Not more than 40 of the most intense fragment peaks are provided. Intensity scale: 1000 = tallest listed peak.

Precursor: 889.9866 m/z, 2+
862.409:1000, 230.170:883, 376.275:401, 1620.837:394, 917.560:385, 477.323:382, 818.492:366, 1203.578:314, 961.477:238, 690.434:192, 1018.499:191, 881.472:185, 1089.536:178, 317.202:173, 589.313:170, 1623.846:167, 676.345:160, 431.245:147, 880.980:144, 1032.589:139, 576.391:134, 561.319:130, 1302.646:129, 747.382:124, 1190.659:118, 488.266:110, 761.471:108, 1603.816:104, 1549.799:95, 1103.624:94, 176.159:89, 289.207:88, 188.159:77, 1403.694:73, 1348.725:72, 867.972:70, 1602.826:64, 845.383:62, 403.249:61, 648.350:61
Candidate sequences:
1. [TMT6plex]-SNGTSADVGANVTK[TMT6plex] | very strong
Modified residues: a TMT 6/10/11-plex tag on the N-terminus and a TMT 6/10/11-plex tag on K14 | Theoretical neutral mass: 1777.9576 Da | Error: +0.6 ppm | Bonds covered: 13 of 13 | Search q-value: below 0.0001 | Stretches of unproven order: none
Ion assignments: 862.409 [b7], 230.170 [tag ion], 376.275 [y1], 917.560 [y7], 477.323 [y2], 818.492 [y6], 1203.578 [b11], 961.477 [b8], 690.434 [y4], 1018.499 [b9], 881.472 [prec-NH3^2+], 1089.536 [b10], 317.202 [b1], 589.313 [b4], 676.345 [b5], 431.245 [b2], 880.980 [prec-H2O^2+], 1032.589 [y8], 576.391 [y3], 561.319 [a4], 1302.646 [b12], 747.382 [b6], 1190.659 [y10], 488.266 [b3], 761.471 [y5], 1103.624 [y9], 289.207 [a1], 1403.694 [b13], 1348.725 [y12], 845.383 [b7-NH3], 403.249 [a2], 648.350 [a5]

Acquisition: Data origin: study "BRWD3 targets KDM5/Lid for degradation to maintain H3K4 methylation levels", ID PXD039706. This one is from Drosophila melanogaster. Sample details: material: embryos; time: 18-24 h after egg laying; extract: anti-HA immunoprecipitation; mixed conditions: BRWD3-HA IP and Oregon-R control IP, 3 replicates each. Cleaved with trypsin. How were the spectra acquired? On Orbitrap Fusion, using HCD.